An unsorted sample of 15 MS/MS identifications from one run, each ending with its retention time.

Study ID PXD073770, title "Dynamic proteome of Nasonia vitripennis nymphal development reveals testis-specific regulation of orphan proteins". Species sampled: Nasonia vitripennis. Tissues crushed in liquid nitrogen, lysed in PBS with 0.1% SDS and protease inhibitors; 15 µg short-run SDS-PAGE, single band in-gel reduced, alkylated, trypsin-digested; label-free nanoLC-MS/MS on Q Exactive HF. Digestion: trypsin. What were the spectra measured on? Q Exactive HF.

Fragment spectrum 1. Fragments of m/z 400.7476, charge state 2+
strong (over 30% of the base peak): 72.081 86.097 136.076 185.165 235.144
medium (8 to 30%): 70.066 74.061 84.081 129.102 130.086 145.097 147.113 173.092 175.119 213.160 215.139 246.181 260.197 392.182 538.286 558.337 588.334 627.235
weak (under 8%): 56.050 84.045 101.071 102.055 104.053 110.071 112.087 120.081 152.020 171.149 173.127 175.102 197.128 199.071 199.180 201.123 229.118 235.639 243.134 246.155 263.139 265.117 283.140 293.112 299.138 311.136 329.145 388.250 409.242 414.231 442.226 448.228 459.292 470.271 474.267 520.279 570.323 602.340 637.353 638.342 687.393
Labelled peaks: 147.113 [y1 +K]; 260.197 [y2 +L]; 388.250 [y4 +GA]; 459.292 [y5 +A]; 588.334 [y6 +E]; 687.393 [y7 +V]; 213.160 [b2 +LV]; 129.102 [y1-H2O]; 130.086 [y1-NH3]; 570.323 [y6-H2O]; 185.165 [a2]; 201.123 [internal-VE-CO]; 229.118 [internal-VE]; 329.145 [internal-EAGA]; 72.081 [Imm-V]; 84.045 [Imm-E-H2O]; 84.081 [Imm-K-NH3]; 86.097 [Imm-L/I]; 102.055 [Imm-E]
Possible sequences:
* LVEAGALK [99%]
tR = 27.5 min

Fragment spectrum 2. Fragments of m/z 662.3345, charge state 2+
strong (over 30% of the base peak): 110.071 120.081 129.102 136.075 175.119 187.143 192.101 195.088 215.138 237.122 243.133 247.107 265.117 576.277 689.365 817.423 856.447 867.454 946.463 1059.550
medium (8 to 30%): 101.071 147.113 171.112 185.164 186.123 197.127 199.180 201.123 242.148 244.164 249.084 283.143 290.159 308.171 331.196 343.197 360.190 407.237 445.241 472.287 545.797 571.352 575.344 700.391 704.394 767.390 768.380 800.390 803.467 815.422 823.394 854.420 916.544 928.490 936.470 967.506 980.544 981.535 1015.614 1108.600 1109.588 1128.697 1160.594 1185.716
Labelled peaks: 147.113 [y1 +K]; 244.164 [y2 +P]; 331.196 [y3 +S]; 445.241 [y4 +N]; 576.277 [y5 +M]; 689.365 [y6 +I]; 817.423 [y7 +Q]; 946.463 [y8 +E]; 1059.550 [y9 +L]; 1160.594 [y10 +T]; 265.117 [b2 +YT]; 129.102 [y1-H2O]; 800.390 [y7-NH3]; 247.107 [b2-H2O]; 360.190 [b3-H2O]; 237.122 [a2]; 101.071 [Imm-Q]; 136.075 [Imm-Y]
Possible sequences:
* YTLEQIMNSPK [99%]
tR = 63.3 min

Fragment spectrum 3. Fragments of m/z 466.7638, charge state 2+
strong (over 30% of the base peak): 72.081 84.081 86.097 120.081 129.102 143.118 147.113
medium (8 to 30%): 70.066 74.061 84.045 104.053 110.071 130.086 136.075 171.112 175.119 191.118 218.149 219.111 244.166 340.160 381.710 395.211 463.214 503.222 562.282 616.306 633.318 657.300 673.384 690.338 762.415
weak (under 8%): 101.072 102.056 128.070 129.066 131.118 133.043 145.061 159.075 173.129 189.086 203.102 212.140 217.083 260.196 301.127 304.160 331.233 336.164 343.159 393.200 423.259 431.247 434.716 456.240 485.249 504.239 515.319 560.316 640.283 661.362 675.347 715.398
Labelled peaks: 147.113 [y1 +K]; 260.196 [y2 +L]; 423.259 [y3 +Y]; 560.316 [y4 +H]; 661.362 [y5 +T]; 762.415 [y6 +T]; 381.710 [y6++]; 431.247 [y7++ +V]; 171.112 [b2 +AV]; 129.102 [y1-H2O]; 130.086 [y1-NH3]; 143.118 [a2]; 244.166 [a3]; 203.102 [internal-TT]; 301.127 [internal-HY]; 340.160 [internal-TTH]; 503.222 [internal-TTHY]; 72.081 [Imm-V]; 74.061 [Imm-T]; 84.081 [Imm-K-NH3]; 86.097 [Imm-L/I]; 110.071 [Imm-H]; 136.075 [Imm-Y]
Possible sequences:
* AVTTHYLK [99%]
tR = 17.3 min

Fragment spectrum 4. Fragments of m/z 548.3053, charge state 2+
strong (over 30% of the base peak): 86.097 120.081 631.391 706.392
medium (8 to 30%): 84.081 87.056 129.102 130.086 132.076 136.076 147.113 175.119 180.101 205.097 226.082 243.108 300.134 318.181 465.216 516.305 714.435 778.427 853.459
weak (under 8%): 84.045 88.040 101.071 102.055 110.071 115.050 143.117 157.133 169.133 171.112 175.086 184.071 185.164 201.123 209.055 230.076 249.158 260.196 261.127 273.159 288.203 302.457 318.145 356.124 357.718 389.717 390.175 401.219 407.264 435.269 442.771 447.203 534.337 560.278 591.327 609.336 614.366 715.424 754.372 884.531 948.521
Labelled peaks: 175.119 [y1 +R]; 288.203 [y2 +L]; 435.269 [y3 +F]; 534.337 [y4 +V]; 631.391 [y5 +P]; 778.427 [y6 +M[Oxidation]]; 389.717 [y6++]; 205.097 [b2 +FG]; 318.181 [b3 +L]; 465.216 [b4 +M[Oxidation]]; 614.366 [y5-NH3]; 357.718 [y6-CH4SO++]; 884.531 [y8-CH4SO]; 401.219 [b4-CH4SO]; 447.203 [b4-H2O]; 516.305 [parent-CH4SO++]; 143.117 [internal-GL-CO]; 171.112 [internal-GL]; 261.127 [internal-LM[Oxidation]]; 318.145 [internal-GLM[Oxidation]]; 86.097 [Imm-L/I]; 120.081 [Imm-F]
Possible sequences:
* FGLM[Oxidation]PVFLR [99%]
tR = 78.4 min

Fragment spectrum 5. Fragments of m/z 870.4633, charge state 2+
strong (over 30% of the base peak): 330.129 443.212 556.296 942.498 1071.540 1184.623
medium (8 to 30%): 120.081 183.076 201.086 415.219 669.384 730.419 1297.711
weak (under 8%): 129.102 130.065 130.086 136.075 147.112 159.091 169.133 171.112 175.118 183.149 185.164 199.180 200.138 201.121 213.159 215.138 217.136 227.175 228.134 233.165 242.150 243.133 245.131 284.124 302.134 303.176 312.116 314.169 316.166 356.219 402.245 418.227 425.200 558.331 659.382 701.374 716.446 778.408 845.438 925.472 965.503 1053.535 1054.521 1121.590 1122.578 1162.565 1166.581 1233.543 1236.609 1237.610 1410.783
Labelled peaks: 175.118 [y1 +R]; 303.176 [y2 +Q]; 402.245 [y3 +V]; 558.331 [y5 +GV]; 659.382 [y6 +T]; 730.419 [y7 +A]; 845.438 [y8 +D]; 942.498 [y9 +P]; 1071.540 [y10 +E]; 1184.623 [y11 +I]; 1297.711 [y12 +L]; 1410.783 [y13 +I]; 201.086 [b2 +[Acetyl]-SA]; 330.129 [b3 +E]; 443.212 [b4 +I]; 556.296 [b5 +L]; 669.384 [b6 +I]; 925.472 [y9-NH3]; 1053.535 [y10-H2O]; 1054.521 [y10-NH3]; 183.076 [b2-H2O]; 312.116 [b3-H2O]; 425.200 [b4-H2O]; 302.134 [a3]; 415.219 [a4]; 199.180 [internal-IL-CO]; 200.138 [internal-VQ-CO]; 215.138 [internal-EI-CO]; 227.175 [internal-IL]; 228.134 [internal-VQ]; 243.133 [internal-EI]; 284.124 [internal-PDA]; 314.169 [internal-AEI]; 356.219 [internal-EIL]
Possible sequences:
* [Acetyl]-SAEILIEPDATGVVQR [99%]
tR = 83.1 min

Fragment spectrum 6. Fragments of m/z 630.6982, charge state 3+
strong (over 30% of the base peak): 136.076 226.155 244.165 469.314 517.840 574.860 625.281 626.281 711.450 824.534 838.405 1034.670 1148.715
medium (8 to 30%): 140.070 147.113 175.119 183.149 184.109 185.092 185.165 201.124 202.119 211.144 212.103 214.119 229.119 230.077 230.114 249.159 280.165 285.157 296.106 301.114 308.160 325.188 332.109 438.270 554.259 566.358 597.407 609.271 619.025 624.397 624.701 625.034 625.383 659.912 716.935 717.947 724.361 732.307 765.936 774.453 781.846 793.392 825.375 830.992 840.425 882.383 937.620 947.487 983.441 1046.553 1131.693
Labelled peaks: 147.113 [y1 +K]; 244.165 [y2 +P]; 469.314 [y4 +PK]; 597.407 [y5 +K]; 711.450 [y6 +N]; 824.534 [y7 +L]; 937.620 [y8 +I]; 1034.670 [y9 +P]; 517.840 [y9++]; 1148.715 [y10 +N]; 574.860 [y10++]; 624.397 [y11++ +V]; 659.912 [y12++ +A]; 716.935 [y13++ +N]; 774.453 [y14++ +D]; 830.992 [y15++ +L]; 230.114 [b2 +QT]; 226.155 [y2-H2O]; 1131.693 [y10-NH3]; 765.936 [y14-NH3++]; 212.103 [b2-H2O]; 325.188 [b3-H2O]; 554.259 [b5-H2O]; 626.281 [b6-NH3]; 724.361 [b7-H2O]; 838.405 [b8-H2O]; 202.119 [a2]; 624.701 [parent-H2O+++]; 183.149 [internal-PI-CO]; 201.124 [internal-LD-CO]; 211.144 [internal-PI]; 214.119 [internal-VN]; 229.119 [internal-LD]; 230.077 [internal-DN]; 285.157 [internal-NAV]; 301.114 [internal-DNA]; 438.270 [internal-NPIL]; 625.034 [parent-H2O+++ iso1]
Possible sequences:
* QTLDNAVNPILNKPKPK [99%]
tR = 35.8 min

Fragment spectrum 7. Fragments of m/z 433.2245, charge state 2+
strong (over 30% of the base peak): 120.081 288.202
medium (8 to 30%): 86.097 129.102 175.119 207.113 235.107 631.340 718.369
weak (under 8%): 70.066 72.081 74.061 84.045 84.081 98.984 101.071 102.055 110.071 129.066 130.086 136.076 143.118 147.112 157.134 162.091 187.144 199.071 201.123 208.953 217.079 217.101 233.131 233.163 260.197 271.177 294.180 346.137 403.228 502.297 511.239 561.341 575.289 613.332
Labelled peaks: 175.119 [y1 +R]; 288.202 [y2 +I]; 403.228 [y3 +D]; 502.297 [y4 +V]; 631.340 [y5 +E]; 718.369 [y6 +S]; 235.107 [b2 +FS]; 271.177 [y2-NH3]; 613.332 [y5-H2O]; 346.137 [b3-H2O]; 207.113 [a2]; 199.071 [internal-SE-H2O]; 217.079 [internal-SE]; 72.081 [Imm-V]; 84.045 [Imm-E-H2O]; 86.097 [Imm-L/I]; 102.055 [Imm-E]; 120.081 [Imm-F]
Possible sequences:
* FSEVDIR [99%]
tR = 38.7 min

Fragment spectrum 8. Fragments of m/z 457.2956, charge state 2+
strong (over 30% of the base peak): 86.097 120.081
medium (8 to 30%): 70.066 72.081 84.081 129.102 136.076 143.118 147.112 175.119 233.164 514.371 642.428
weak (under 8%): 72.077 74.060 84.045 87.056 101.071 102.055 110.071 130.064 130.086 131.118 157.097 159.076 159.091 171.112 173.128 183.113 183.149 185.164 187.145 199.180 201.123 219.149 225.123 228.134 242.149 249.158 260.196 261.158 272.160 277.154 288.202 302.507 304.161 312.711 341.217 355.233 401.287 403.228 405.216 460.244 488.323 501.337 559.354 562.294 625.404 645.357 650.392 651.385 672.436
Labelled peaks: 175.119 [y1 +R]; 288.202 [y2 +L]; 401.287 [y3 +L]; 514.371 [y4 +I]; 642.428 [y5 +Q]; 159.076 [b2 +TG]; 272.160 [b3 +I]; 625.404 [y5-NH3]; 74.060 [a1]; 355.233 [internal-IQI]; 84.045 [Imm-Q-NH3]; 86.097 [Imm-L/I]; 101.071 [Imm-Q]
Possible sequences:
* TGIQILLR [99%]
tR = 62.4 min

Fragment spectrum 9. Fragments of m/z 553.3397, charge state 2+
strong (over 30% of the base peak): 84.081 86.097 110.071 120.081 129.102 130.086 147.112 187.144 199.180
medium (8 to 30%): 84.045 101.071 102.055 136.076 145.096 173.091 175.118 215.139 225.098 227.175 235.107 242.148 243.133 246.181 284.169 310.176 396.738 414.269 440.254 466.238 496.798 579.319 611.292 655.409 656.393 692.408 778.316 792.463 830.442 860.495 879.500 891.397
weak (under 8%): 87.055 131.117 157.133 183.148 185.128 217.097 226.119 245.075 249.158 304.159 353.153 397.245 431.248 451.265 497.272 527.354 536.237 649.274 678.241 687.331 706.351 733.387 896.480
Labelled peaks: 147.112 [y1 +K]; 246.181 [y2 +V]; 414.269 [y4 +PA]; 527.354 [y5 +L]; 655.409 [y6 +Q]; 792.463 [y7 +H]; 396.738 [y7++]; 879.500 [y8 +S]; 440.254 [y8++]; 496.798 [y9++ +L]; 227.175 [b2 +LL]; 451.265 [b4 +SH]; 579.319 [b5 +Q]; 692.408 [b6 +L]; 860.495 [b8 +PA]; 129.102 [y1-H2O]; 130.086 [y1-NH3]; 397.245 [y4-NH3]; 431.248 [y8-H2O++]; 199.180 [a2]; 225.098 [internal-SH]; 242.148 [internal-QL]; 353.153 [internal-SHQ]; 466.238 [internal-LSHQ]; 84.045 [Imm-Q-NH3]; 84.081 [Imm-K-NH3]; 86.097 [Imm-L/I]; 101.071 [Imm-Q]; 110.071 [Imm-H]
Possible sequences:
* LLSHQLPAVK [99%]
tR = 32.4 min

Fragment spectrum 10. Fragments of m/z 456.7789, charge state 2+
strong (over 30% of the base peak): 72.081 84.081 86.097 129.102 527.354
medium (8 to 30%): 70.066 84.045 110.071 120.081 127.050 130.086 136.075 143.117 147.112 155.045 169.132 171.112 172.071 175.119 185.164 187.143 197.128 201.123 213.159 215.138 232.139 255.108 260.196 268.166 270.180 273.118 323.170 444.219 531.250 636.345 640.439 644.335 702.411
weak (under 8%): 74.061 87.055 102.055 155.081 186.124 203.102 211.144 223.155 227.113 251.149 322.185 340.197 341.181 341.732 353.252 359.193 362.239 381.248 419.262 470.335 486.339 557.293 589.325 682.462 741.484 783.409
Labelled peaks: 147.112 [y1 +K]; 260.196 [y2 +I]; 470.335 [y4 +PI]; 527.354 [y5 +G]; 640.439 [y6 +I]; 741.484 [y7 +T]; 172.071 [b2 +GN]; 273.118 [b3 +T]; 129.102 [y1-H2O]; 130.086 [y1-NH3]; 362.239 [y7-H2O++]; 419.262 [y8-H2O++]; 155.045 [b2-NH3]; 255.108 [b3-H2O]; 268.166 [internal-IGP]; 381.248 [internal-IGPI]; 70.066 [Imm-P]; 74.061 [Imm-T]; 84.081 [Imm-K-NH3]; 86.097 [Imm-L/I]; 87.055 [Imm-N]
Possible sequences:
* GNTIGPIIK [99%]
tR = 39.8 min

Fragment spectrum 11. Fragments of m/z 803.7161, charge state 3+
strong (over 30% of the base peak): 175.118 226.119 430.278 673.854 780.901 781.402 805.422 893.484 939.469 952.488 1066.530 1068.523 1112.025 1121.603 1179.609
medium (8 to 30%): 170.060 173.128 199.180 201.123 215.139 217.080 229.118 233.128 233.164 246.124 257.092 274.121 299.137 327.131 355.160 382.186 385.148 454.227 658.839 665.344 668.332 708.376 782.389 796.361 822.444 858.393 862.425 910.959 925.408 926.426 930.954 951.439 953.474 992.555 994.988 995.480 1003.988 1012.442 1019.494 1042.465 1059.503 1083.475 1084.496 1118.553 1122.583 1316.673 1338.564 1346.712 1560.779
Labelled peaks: 175.118 [y1 +R]; 430.278 [y4 +GVV]; 708.376 [y6 +YD]; 805.422 [y7 +P]; 952.488 [y8 +F]; 1066.530 [y9 +N]; 1179.609 [y10 +I]; 1316.673 [y11 +H]; 658.839 [y11++]; 1560.779 [y13 +PF]; 780.901 [y13++]; 862.425 [y14++ +Y]; 910.959 [y15++ +P]; 939.469 [y16++ +G]; 1003.988 [y17++ +E]; 1068.523 [y18++ +E]; 1112.025 [y19++ +S]; 274.121 [b2 +WS]; 930.954 [y16-NH3++]; 994.988 [y17-H2O++]; 995.480 [y17-NH3++]; 1059.503 [y18-H2O++]; 385.148 [b3-H2O]; 246.124 [a2]; 217.080 [internal-SE]; 382.186 [internal-PFH]; 781.402 [y13++ iso1]
Possible sequences:
* WSEEGPYPFHINFPYDGVVR [99%]
tR = 81.7 min

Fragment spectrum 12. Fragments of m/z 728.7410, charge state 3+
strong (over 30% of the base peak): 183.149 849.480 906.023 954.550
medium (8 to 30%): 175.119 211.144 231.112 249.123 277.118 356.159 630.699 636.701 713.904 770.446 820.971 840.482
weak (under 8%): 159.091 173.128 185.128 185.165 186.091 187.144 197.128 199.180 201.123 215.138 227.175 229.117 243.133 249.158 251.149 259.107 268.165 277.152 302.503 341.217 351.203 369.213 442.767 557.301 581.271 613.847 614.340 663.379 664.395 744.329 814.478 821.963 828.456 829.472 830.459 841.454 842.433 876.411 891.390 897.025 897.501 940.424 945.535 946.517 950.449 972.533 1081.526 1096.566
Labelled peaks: 175.119 [y1 +R]; 442.767 [y7++]; 557.301 [y10++ +GGD]; 613.847 [y11++ +I]; 663.379 [y12++ +V]; 713.904 [y13++ +T]; 770.446 [y14++ +I]; 820.971 [y15++ +T]; 849.480 [y16++ +G]; 906.023 [y17++ +L]; 954.550 [y18++ +P]; 636.701 [y18+++]; 277.118 [b2 +EF]; 1096.566 [y10-NH3]; 840.482 [y16-H2O++]; 897.025 [y17-H2O++]; 897.501 [y17-NH3++]; 945.535 [y18-H2O++]; 259.107 [b2-H2O]; 356.159 [b3-H2O]; 249.123 [a2]; 173.128 [internal-TV-CO]; 183.149 [internal-PL-CO]; 187.144 [internal-TI-CO]; 197.128 [internal-TI-H2O]; 201.123 [internal-TV]; 211.144 [internal-PL]; 215.138 [internal-TI]; 268.165 [internal-PLG]; 369.213 [internal-PLGT]
Possible sequences:
* EFPLGTITVIGGDRETLPLR [99%]
tR = 81.1 min

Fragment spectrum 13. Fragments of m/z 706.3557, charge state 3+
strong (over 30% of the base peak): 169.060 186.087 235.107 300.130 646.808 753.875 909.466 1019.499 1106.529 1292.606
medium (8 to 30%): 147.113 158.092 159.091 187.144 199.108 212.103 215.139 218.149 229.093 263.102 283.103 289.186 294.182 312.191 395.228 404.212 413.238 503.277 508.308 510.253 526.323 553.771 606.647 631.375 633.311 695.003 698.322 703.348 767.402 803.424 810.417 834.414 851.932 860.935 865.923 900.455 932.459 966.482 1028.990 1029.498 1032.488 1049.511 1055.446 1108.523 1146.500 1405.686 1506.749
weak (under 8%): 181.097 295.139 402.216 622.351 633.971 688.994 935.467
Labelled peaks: 147.113 [y1 +K]; 218.149 [y2 +A]; 289.186 [y3 +A]; 404.212 [y4 +D]; 503.277 [y5 +V]; 631.375 [y6 +K]; 803.424 [y8 +GD]; 402.216 [y8++]; 932.459 [y9 +E]; 1019.499 [y10 +S]; 510.253 [y10++]; 1106.529 [y11 +S]; 553.771 [y11++]; 1292.606 [y12 +W]; 646.808 [y12++]; 1405.686 [y13 +I]; 703.348 [y13++]; 1506.749 [y14 +T]; 753.875 [y14++]; 810.417 [y15++ +L]; 860.935 [y16++ +T]; 909.466 [y17++ +P]; 606.647 [y17+++]; 966.482 [y18++ +N]; 186.087 [b2 +AN]; 300.130 [b3 +N]; 851.932 [y16-H2O++]; 900.455 [y17-H2O++]; 169.060 [b2-NH3]; 283.103 [b3-NH3]; 158.092 [a2]; 181.097 [internal-PT-H2O]; 187.144 [internal-TL-CO]; 199.108 [internal-PT]; 212.103 [internal-NP]; 215.139 [internal-TL]; 229.093 [internal-NN]; 294.182 [internal-PTL-H2O]; 312.191 [internal-PTL]; 413.238 [internal-PTLT]; 526.323 [internal-PTLTI]; 159.091 [Imm-W]
Possible sequences:
* ANNPTLTIWSSEGDKVDAAK [99%]
tR = 55.9 min

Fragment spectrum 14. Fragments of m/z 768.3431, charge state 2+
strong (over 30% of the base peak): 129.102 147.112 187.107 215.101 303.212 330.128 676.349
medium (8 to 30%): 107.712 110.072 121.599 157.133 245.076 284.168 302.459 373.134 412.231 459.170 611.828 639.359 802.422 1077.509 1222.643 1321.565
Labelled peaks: 147.112 [y1 +K]; 284.168 [y2 +H]; 412.231 [y3 +Q]; 639.359 [y5 +NI]; 802.422 [y6 +Y]; 1077.509 [y8 +QM[Oxidation]]; 1321.565 [y10 +DE]; 215.101 [b2 +DV]; 330.128 [b3 +D]; 459.170 [b4 +E]; 129.102 [y1-H2O]; 187.107 [a2]; 245.076 [internal-DE]; 373.134 [internal-DEQ]; 110.072 [Imm-H]
Possible sequences:
* DVDEQM[Oxidation]YNIQHK [99%]
tR = 25.5 min

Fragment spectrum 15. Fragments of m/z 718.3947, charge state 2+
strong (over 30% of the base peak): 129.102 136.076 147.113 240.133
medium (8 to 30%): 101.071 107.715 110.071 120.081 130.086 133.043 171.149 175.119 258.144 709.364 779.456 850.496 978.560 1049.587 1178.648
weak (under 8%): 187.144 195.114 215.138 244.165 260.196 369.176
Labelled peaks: 147.113 [y1 +K]; 260.196 [y2 +L]; 779.456 [y7]; 850.496 [y8 +A]; 978.560 [y9 +Q]; 1049.587 [y10 +A]; 1178.648 [y11 +E]; 258.144 [b2 +EK]; 129.102 [y1-H2O]; 130.086 [y1-NH3]; 240.133 [b2-H2O]; 369.176 [b3-H2O]; 101.071 [Imm-Q]; 136.076 [Imm-Y]
Possible sequences:
* EKEAQALYTAALK [99%]
tR = 41.4 min